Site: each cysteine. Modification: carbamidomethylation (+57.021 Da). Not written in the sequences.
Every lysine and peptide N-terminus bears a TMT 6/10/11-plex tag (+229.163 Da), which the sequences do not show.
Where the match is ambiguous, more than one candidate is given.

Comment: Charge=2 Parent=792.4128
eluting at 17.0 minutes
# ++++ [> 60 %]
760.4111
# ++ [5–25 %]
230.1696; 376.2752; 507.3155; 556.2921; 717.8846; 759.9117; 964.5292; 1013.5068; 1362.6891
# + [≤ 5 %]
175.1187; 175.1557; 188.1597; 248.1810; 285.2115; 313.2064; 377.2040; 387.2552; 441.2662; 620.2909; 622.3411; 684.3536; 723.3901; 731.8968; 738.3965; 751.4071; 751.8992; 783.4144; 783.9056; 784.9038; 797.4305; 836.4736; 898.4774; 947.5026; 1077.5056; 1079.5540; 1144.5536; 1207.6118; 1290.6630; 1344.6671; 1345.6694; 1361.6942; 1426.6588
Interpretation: M(ox)QDQLTDMK
Probability correct: 99%
Modified residues: oxidation on M1
Mass error: +0.6 ppm
Bonds covered: 8 of 8
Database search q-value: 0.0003
Protein's organism: Gallus gallus
Precursor neutral mass: 1582.811 Da
Stretches of unproven order: none
Annotation: cleaved tag 230.17 | y1 376.28 | b1 377.20 | b2-CH4SO 441.27 | y2 507.32 | b3-CH4SO 556.29 | b3 620.29 | y3 622.34 | b4-CH4SO 684.35 | y4 723.39 | precursor-CH4SO++ 760.41 | precursor-NH3++ 783.91 | b5-CH4SO 797.43 | y5 836.47 | b6-CH4SO 898.48 | y6-NH3 947.50 | y6 964.53 | b7-CH4SO 1013.51 | b7 1077.51 | y7 1079.55 | b8-CH4SO 1144.55 | y8 1207.61

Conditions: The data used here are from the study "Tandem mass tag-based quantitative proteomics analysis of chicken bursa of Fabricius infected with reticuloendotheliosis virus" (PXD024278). The sample analysed here came from Gallus gallus. Conditions of this sample: strain: specific-pathogen-free chicken; material: bursa of Fabricius; fraction: 5. Proteolysis was carried out with trypsin. MS2 spectra: HCD, acquired on Q Exactive Plus.